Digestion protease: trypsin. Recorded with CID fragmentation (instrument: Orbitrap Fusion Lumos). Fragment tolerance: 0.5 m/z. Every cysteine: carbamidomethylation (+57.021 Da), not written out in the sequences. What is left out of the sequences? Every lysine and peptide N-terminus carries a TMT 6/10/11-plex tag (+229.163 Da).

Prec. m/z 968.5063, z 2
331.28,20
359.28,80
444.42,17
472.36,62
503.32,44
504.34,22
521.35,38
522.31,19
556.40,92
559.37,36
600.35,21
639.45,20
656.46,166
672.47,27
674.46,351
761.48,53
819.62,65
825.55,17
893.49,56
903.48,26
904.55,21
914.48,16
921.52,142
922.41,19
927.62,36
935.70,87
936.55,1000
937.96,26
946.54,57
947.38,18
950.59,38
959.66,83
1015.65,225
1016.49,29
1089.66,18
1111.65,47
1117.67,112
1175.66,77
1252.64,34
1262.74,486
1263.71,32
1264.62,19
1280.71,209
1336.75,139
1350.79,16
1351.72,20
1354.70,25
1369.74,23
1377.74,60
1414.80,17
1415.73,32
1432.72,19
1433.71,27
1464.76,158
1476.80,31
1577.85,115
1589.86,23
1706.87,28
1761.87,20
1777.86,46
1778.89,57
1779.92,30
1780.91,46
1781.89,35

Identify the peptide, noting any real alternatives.
EISDSCPVYPVITAR (0.99)

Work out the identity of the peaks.
331.28 [a1], 359.28 [b1], 444.42 [a2], 472.36 [b2], 639.45 [y6-NH3], 656.46 [y6 or b4-H2O], 674.46 [b4], 761.48 [b5], 819.62 [y7], 893.49 [a6], 903.48 [b6-H2O], 921.52 [b6], 922.41 [b6 isotope], 959.66 [precursor-H2O^2], 1015.65 [y9], 1016.49 [y9 isotope], 1117.67 [b8], 1175.66 [y10], 1252.64 [a9], 1262.74 [y11], 1263.71 [y11 isotope], 1280.71 [b9], 1464.76 [y13], 1476.80 [b11], 1577.85 [y14], 1589.86 [b12], 1761.87 [b14]

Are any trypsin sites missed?
No site was missed.

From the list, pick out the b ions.
b1, b2, b4, b5, b6, b8, b9, b11, b12 and b14.

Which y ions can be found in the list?
y7, y9, y10, y11, y13 and y14.